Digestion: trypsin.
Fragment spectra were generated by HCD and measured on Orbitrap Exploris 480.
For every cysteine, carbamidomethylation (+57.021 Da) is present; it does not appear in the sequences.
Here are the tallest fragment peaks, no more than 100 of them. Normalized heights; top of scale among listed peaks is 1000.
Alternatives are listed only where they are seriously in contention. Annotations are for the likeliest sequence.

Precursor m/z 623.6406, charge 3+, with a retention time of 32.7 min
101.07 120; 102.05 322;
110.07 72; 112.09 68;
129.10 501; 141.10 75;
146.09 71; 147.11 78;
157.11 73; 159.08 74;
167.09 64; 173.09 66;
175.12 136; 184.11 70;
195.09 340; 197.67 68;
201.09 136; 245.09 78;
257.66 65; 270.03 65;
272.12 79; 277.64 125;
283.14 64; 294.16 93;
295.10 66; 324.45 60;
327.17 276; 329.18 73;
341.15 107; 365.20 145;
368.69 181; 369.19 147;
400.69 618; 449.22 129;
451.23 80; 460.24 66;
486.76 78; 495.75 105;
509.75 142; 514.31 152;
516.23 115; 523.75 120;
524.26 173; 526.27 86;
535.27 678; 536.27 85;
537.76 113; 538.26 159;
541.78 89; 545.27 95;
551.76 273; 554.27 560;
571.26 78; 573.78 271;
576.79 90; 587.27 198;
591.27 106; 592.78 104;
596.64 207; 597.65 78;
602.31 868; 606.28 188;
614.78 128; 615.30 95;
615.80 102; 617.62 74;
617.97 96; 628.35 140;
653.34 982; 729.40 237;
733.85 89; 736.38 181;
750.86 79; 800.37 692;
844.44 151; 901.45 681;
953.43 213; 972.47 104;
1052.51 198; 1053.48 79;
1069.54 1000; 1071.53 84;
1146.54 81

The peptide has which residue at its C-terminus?
Arginine, symbol R.

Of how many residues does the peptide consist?
17 residues long.

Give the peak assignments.
175.12 → y1 +R
514.31 → y4 +PNK
257.66 → y4^2
628.35 → y5 +N
729.40 → y6 +T
365.20 → y6^2
844.44 → y7 +D
901.45 → y8 +G
451.23 → y8^2
1069.54 → y10 +PA
535.27 → y10^2
750.86 → y14^2
369.19 → b3 +RPD
554.27 → b5 +GQ
277.64 → b5^2
653.34 → b6 +V
327.17 → b6^2
800.37 → b7 +M[Oxidation]
400.69 → b7^2
449.22 → b8^2 +P
157.11 → y1-H2O
1052.51 → y10-NH3
526.27 → y10-H2O^2
736.38 → b7-CH4SO
602.31 → prec-CH4SO^3
617.97 → prec-NH3^3
245.09 → internal M[Oxidation]P
341.15 → internal PAGD
101.07 → Imm-Q
112.09 → Imm-R-NH3

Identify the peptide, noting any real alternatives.
  RPDGQVM[Oxidation]PAGDTNPNKR [99%]

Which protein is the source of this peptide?
Heparin and heparin-sulfate lyase (hepB_2, A0A6N2X1V3, Bacteroides intestinalis), residues 295 to 311; it is shared, with other genes numbering 2.